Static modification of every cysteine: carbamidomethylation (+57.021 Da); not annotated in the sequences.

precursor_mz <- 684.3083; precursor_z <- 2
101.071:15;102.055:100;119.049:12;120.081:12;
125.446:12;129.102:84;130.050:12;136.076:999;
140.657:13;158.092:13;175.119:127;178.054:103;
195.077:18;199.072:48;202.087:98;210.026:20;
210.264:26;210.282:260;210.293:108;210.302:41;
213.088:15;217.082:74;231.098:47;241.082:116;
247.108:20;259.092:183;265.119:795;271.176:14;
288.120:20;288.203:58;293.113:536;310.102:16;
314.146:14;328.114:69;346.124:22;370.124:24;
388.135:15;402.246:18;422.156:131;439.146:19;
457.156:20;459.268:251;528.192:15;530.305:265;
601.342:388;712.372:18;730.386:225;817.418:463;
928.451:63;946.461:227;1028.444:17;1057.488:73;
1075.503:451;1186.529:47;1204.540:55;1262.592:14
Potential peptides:
- YEEESEAAGNLR | 99%
Modifications: none | Elemental formula: C56H86N16O24 | Monoisotopic mass: 1366.6001 Da | Share of listed intensity explained: 86% | Backbone bonds with an ion: 11 of 11 | Measured neutral mass: 1366.602 Da
Assigned peaks: 175.119 (y_1+ +R); 288.203 (y_2+ +L); 402.246 (y_3+ +N); 459.268 (y_4+ +G); 530.305 (y_5+ +A); 601.342 (y_6+ +A); 730.386 (y_7+ +E); 817.418 (y_8+ +S); 946.461 (y_9+ +E); 1075.503 (y_10+ +E); 1204.540 (y_11+ +E); 293.113 (b_2+ +YE); 422.156 (b_3+ +E); 158.092 (y_1-NH3+); 271.176 (y_2-NH3+); 712.372 (y_7-H2O+); 928.451 (y_9-H2O+); 1057.488 (y_10-H2O+); 1186.529 (y_11-H2O+); 265.119 (a_2+); 199.072 (internal ES-H2O); 217.082 (internal ES); 231.098 (internal EE-CO); 241.082 (internal EE-H2O); 259.092 (internal EE); 288.120 (internal SEA); 314.146 (internal AAGN); 328.114 (internal EES-H2O); 346.124 (internal EES); 370.124 (internal EEE-H2O); 388.135 (internal EEE); 102.055 (Imm-E); 136.076 (Imm-Y)

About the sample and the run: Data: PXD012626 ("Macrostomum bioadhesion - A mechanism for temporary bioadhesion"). Origin (species): Macrostomum lignano. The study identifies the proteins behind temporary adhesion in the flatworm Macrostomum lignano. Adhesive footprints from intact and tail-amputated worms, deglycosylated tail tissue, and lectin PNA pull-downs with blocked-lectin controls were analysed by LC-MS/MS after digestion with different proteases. Conditions of this sample: strain: DV1; material: tail tissue; extract: deglycosylated. Peptides were generated by digestion with trypsin. Fragmentation by HCD; spectra measured on Q Exactive.